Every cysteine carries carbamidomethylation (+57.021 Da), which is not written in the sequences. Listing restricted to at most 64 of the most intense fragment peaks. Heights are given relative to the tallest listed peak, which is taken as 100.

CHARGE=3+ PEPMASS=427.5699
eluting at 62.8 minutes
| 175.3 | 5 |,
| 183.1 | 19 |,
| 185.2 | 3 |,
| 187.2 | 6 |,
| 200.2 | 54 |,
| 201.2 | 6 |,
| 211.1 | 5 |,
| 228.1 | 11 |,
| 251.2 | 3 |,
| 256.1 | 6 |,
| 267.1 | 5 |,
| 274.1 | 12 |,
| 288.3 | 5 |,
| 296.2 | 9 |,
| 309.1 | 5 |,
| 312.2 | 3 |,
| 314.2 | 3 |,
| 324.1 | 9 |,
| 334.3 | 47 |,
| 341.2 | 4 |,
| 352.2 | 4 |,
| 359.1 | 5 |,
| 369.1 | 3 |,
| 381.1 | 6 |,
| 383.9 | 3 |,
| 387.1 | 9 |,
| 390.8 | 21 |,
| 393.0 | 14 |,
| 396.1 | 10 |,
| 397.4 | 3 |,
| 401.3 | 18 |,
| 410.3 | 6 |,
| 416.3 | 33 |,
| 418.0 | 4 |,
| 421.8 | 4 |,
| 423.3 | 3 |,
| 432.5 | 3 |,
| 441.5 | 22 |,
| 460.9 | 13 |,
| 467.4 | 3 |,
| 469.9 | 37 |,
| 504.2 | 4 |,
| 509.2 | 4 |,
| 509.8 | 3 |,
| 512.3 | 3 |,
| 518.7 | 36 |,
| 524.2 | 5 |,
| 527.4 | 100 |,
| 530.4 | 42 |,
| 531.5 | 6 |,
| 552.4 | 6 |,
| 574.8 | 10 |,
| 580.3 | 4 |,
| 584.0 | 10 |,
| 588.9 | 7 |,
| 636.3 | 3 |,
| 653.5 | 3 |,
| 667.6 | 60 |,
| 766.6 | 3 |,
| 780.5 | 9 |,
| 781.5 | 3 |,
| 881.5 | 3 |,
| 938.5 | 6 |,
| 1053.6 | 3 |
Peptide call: NLN(+0.98)GTLHELLR (confidence 90%)
Modifications: deamidation on N3; Error: -0.5 ppm; Share of listed intensity explained: 63%; Bonds covered: 9 of 10; Protein's organism: Mus musculus; Observed mass: 1279.688 Da; Residues the ladder does not order: L10-R11
Peak assignments: 527.4: y9^2+; 667.6: y5; 200.2: a2; 334.3: y5^2+; 530.4: y4; 469.9: y8^2+; 441.5: y7^2+; 390.8: y6^2+; 401.3: y3; 460.9: y8-H2O^2+; 228.1: b2; 584.0: y10^2+; 574.8: y10-H2O^2+; 780.5: y6; 938.5: y8; 531.5: y4 13C; 288.3: y2; 211.1: b2-NH3; 781.5: y6 13C; 512.3: y4-H2O; 251.2: b5^2+; 881.5: y7; 1053.6: y9

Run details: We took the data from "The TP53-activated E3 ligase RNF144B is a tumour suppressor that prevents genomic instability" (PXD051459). This one is from Mus musculus. Proteins were digested with trypsin. Instrument = Orbitrap Eclipse; fragmentation = HCD. Low-resolution MS/MS; allow 0.5 m/z on fragment masses.